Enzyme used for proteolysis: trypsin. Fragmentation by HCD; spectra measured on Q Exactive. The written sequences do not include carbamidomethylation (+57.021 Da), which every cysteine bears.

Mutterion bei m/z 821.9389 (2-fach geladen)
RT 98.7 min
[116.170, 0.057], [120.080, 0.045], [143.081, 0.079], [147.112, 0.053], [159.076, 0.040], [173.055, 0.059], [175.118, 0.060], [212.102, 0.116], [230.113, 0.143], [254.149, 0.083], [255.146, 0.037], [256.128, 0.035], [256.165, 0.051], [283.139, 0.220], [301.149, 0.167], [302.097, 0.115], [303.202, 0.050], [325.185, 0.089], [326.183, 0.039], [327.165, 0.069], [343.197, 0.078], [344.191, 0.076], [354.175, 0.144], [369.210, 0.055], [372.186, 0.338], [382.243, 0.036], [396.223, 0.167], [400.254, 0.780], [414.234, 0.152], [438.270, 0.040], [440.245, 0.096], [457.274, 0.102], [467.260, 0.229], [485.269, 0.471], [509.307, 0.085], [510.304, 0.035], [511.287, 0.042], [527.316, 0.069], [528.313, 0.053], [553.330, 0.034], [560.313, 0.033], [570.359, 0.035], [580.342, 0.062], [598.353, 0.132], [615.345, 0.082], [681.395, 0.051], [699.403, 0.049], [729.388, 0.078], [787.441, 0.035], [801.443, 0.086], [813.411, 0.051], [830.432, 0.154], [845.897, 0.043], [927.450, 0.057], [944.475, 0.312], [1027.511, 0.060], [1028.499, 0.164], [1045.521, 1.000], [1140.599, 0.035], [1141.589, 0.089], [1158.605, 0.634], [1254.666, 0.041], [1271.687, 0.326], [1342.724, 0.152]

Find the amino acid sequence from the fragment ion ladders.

The precursor m/z of 821.9389 at charge 2+ translates to a neutral mass of 1641.863 Da.

Here is the y series, read from the C-terminus and starting from water plus a proton (19.018):
y1 147.112: +128.094 = K
y? 303.202: +156.090 = a gap, perhaps R, or G + V
y? 400.254: +97.052 = P
y? 528.313: +128.059 = Q
y? 615.345: +87.032 = S
y? 729.388: +114.043 = N
y? 830.432: +101.044 = T
y? 944.475: +114.043 = N
y? 1045.521: +101.046 = T
y? 1158.605: +113.084 = L/I
y? 1271.687: +113.082 = L/I
y? 1342.724: +71.037 = A
Whole peptide (MH+) minus the last y ion: 300.15 = a gap, not read here

Here is the b series, read from the N-terminus and starting from a proton (1.007):
b2 143.081: +142.074 = maybe A + A
b3 230.113: +87.032 = S
b4 301.149: +71.036 = A
b5 372.186: +71.037 = A
b6 485.269: +113.083 = L/I
b7 598.353: +113.084 = L/I
b8 699.403: +101.050 = T

Putting the steps together: [142.074 Da]SAALLTNTNSQP[156.090 Da]K. This is not a full sequence. L stands for leucine or isoleucine, which have the same mass.

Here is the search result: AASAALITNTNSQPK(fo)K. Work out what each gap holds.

142.074 Da is AA, whose residues add up to 142.074.
156.090 Da is K(fo), whose residues add up to 156.090.
Total: 1641.869 Da calculated, 1641.863 Da from the precursor.

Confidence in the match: probable
Annotated peaks: 143.081 b2+, 147.112 y1+, 159.076 int. AS, 212.102 b3-H2O+, 230.113 b3+, 254.149 int. PK(fo), 256.165 int. AAL, 283.139 b4-H2O+, 301.149 b4+, 303.202 y2+, 343.197 int. SAAL, 344.191 a5+, 354.175 b5-H2O+, 372.186 b5+, 382.243 y3-H2O+, 400.254 y3+, 457.274 a6+, 467.260 b6-H2O+, 485.269 b6+, 510.304 y4-H2O+, 511.287 y4-NH3+, 528.313 y4+, 570.359 a7+, 580.342 b7-H2O+, 598.353 b7+, 615.345 y5+, 681.395 b8-H2O+, 699.403 b8+, 729.388 y6+, 813.411 y7-NH3+, 830.432 y7+, 927.450 y8-NH3+, 944.475 y8+, 1027.511 y9-H2O+, 1028.499 y9-NH3+, 1045.521 y9+, 1140.599 y10-H2O+, 1141.589 y10-NH3+, 1158.605 y10+, 1254.666 y11-NH3+, 1271.687 y11+, 1342.724 y12+